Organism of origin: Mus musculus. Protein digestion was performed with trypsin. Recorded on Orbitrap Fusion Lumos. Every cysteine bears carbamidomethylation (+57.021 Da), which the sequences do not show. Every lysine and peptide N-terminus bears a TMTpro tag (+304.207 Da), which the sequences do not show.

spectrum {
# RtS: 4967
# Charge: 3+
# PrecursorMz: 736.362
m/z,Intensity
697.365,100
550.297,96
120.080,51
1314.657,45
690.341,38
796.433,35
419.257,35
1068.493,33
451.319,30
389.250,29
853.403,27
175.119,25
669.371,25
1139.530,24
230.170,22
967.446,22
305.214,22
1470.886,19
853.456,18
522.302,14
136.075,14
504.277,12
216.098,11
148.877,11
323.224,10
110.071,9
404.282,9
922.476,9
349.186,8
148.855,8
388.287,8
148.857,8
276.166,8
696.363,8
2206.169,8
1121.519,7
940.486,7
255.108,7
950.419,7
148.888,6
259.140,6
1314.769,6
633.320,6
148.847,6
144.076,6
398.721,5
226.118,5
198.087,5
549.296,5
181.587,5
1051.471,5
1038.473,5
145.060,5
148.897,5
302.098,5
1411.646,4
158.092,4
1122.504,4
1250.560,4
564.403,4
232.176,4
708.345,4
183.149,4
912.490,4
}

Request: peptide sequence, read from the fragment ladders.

Precursor: m/z 736.362; charge: 3+; neutral mass: 2206.064 Da.

y ladder as read from the C-terminus, with water plus a proton (19.018) as the base:
y1 175.119: +156.101 = R
y2 276.166: +101.047 = T
y3 389.250: +113.084 = L/I
y4 504.277: +115.027 = D
y5 633.320: +129.043 = E
y6 690.341: +57.021 = G
y7 853.403: +163.062 = Y
y8 967.446: +114.043 = N
y9 1068.493: +101.047 = T
y10 1139.530: +71.037 = A
y ion 1411.646: +272.116 = a stretch that the mass alone does not identify
Gap between the last y ion and the whole peptide (MH+): 795.43 = a stretch that the mass alone does not identify

We read the b series from the N-terminus, starting from a proton (1.007):
b1 419.257: +418.250 = N with the terminal +304.21
b2 550.297: +131.040 = M
b3 697.365: +147.068 = F
b4 796.433: +99.068 = V
b5 853.456: +57.023 = G
b6 940.486: +87.030 = S

Given the precursor mass, the b ion at 940.486 and the y ion at 1139.530 break bonds that are 128.06 apart: Q

Assigned peptide NMFVGSQATNYGEDLTR, theoretical mass 2206.065 Da. Telling L from I takes more than these masses.

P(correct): 0.99
Peak assignments: 120.080 imm F, 136.075 imm Y, 145.060 internal GS, 158.092 y1-17, 175.119 y1, 198.087 internal SQ-18, 216.098 internal SQ, 259.140 y2-17, 276.166 y2, 302.098 internal GED, 305.214 intact tag, 389.250 y3, 419.257 b1, 504.277 y4, 522.302 a2, 550.297 b2, 633.320 y5, 669.371 a3, 690.341 y6, 697.365 b3, 796.433 b4, 853.403 y7, 853.456 b5, 912.490 a6, 922.476 b6-18, 940.486 b6, 950.419 y8-17, 967.446 y8, 1051.471 y9-17, 1068.493 y9, 1121.519 y10-18, 1122.504 y10-17, 1139.530 y10, 1250.560 y11-17, 1411.646 y13